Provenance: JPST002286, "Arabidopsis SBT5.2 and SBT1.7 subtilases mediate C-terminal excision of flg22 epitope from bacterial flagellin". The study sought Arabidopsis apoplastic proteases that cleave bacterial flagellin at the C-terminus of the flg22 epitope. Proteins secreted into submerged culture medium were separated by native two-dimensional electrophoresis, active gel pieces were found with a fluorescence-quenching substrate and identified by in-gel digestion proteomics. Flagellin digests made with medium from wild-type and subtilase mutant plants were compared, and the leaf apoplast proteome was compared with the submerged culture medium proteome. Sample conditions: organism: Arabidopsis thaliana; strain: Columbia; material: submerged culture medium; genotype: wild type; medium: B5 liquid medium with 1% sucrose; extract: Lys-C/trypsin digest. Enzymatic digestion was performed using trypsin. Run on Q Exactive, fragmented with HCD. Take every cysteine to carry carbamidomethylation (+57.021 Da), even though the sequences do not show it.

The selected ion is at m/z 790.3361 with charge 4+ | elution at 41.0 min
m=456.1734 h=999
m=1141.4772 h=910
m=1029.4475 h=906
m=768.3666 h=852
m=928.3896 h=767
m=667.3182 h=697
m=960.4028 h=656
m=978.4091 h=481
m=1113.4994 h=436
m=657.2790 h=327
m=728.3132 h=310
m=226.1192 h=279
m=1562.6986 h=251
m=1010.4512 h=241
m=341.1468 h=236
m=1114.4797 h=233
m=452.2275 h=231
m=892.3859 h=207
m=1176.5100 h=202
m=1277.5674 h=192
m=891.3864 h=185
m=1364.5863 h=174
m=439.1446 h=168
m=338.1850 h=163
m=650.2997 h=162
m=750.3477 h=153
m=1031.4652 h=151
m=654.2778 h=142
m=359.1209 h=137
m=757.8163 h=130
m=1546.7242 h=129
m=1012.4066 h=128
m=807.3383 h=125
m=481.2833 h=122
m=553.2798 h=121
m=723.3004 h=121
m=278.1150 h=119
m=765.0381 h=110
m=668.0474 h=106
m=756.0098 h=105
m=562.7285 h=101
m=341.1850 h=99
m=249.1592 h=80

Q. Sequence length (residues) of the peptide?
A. 26 amino acid residues.

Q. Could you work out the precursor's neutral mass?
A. 3157.315 Da. Working: subtract the proton mass 1.00728 from the m/z, then multiply by 4.

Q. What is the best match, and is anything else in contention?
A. QRCPDAYSYPQDDPTSTFTCTNTNYR (good, 95%)

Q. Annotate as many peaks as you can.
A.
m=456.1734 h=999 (int(PQDD))
m=1141.4772 h=910 (b9+)
m=1029.4475 h=906 (y8+)
m=768.3666 h=852 (y6+)
m=928.3896 h=767 (y7+)
m=667.3182 h=697 (y5+)
m=960.4028 h=656 (b8-H2O+)
m=978.4091 h=481 (b8+)
m=1113.4994 h=436 (none)
m=657.2790 h=327 (b5+)
m=728.3132 h=310 (b6+)
m=226.1192 h=279 (int(PQ))
m=1562.6986 h=251 (y13+)
m=1010.4512 h=241 (none)
m=341.1468 h=236 (int(PQD))
m=1114.4797 h=233 (none)
m=452.2275 h=231 (y3+)
m=892.3859 h=207 (b7+ M+1)
m=1176.5100 h=202 (y9+)
m=1277.5674 h=192 (y10+)
m=891.3864 h=185 (b7+)
m=1364.5863 h=174 (y11+)
m=439.1446 h=168 (none)
m=338.1850 h=163 (y2+)
m=650.2997 h=162 (y5-NH3+)
m=750.3477 h=153 (y6-H2O+)
m=1031.4652 h=151 (none)
m=654.2778 h=142 (int(PQDDPT))
m=359.1209 h=137 (int(QDD))
m=757.8163 h=130 (none)
m=1546.7242 h=129 (none)
m=1012.4066 h=128 (y8-NH3+)
m=807.3383 h=125 (none)
m=481.2833 h=122 (none)
m=553.2798 h=121 (y4+)
m=723.3004 h=121 (none)
m=278.1150 h=119 (int(NY))
m=765.0381 h=110 (none)
m=668.0474 h=106 (none)
m=756.0098 h=105 (none)
m=562.7285 h=101 (b9-NH3++)
m=341.1850 h=99 (none)
m=249.1592 h=80 (none)

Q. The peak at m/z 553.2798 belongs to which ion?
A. Assignment for m/z 553.2798: y4+, i.e. the last 4 residues (TNYR), charge 1+.

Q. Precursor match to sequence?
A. Error +0.4 ppm vs. calculated m/z 790.3358.